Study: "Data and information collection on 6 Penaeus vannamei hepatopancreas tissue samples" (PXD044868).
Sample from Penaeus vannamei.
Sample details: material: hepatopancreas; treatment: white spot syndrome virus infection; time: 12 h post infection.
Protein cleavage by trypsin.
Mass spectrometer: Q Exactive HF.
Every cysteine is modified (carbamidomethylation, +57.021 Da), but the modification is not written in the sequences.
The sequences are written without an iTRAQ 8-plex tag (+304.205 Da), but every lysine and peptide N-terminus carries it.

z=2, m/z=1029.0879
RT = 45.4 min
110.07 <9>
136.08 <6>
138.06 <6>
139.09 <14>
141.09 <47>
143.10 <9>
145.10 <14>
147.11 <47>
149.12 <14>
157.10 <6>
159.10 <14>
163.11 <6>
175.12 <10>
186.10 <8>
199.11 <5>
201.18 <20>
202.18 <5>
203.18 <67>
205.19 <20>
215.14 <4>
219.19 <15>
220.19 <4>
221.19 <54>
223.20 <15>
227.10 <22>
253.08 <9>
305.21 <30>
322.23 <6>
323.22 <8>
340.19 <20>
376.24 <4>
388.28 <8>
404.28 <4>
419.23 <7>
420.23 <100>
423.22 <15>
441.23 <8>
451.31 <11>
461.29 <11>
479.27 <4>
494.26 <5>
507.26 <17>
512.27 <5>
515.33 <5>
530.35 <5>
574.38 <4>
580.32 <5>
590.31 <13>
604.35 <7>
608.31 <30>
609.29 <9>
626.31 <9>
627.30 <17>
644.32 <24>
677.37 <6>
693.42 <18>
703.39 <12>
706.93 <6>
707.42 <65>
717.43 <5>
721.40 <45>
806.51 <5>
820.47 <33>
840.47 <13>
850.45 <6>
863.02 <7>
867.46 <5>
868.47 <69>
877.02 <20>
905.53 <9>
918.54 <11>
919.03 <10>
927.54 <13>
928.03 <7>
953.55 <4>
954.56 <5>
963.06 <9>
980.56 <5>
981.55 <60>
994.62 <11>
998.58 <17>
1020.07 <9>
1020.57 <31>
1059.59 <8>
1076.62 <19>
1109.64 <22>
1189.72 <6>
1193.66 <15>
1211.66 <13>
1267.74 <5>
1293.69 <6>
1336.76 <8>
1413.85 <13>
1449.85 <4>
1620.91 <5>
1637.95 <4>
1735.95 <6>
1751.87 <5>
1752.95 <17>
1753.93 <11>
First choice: DSTLFIKPELTAN - 99%
Mods: only the fixed ones
Chemical formula: C79[13C]14H153N21[15N]2O28
Calculated mass: 2056.1666 Da
Intensity explained: 51%
Backbone bonds with an ion: 11 of 12
Measured neutral mass: 2056.161 Da
Order not shown by the fragments: P8-E9
Ions assigned: y6 (644.32), y7 (1076.62), y8 (1189.72), y9 (1336.76), y10 (1449.85), y12 (1637.95), b1 (420.23), b2 (507.26), b3 (608.31), b4 (721.40), b5 (868.47), b6 (981.55), b7 (1413.85), b7²⁺ (707.42), b9²⁺ (820.47), b10²⁺ (877.02), b11²⁺ (927.54), b12²⁺ (963.06), y6-H2O (626.31), y6-NH3 (627.30), y7-NH3 (1059.59), y12-NH3 (1620.91), b3-H2O (590.31), b4-H2O (703.39), b5-H2O (850.45), b11-H2O²⁺ (918.54), b11-NH3²⁺ (919.03), b12-NH3²⁺ (954.56), a2 (479.27), a3 (580.32), a5 (840.47), a6 (953.55), precursor-H2O²⁺ (1020.07), precursor-NH3²⁺ (1020.57), int. PE-CO (199.11), int. TL (215.14), int. PE (227.10), int. PEL (340.19), int. PELT (441.23), int. PELTA (512.27), int. KP (530.35)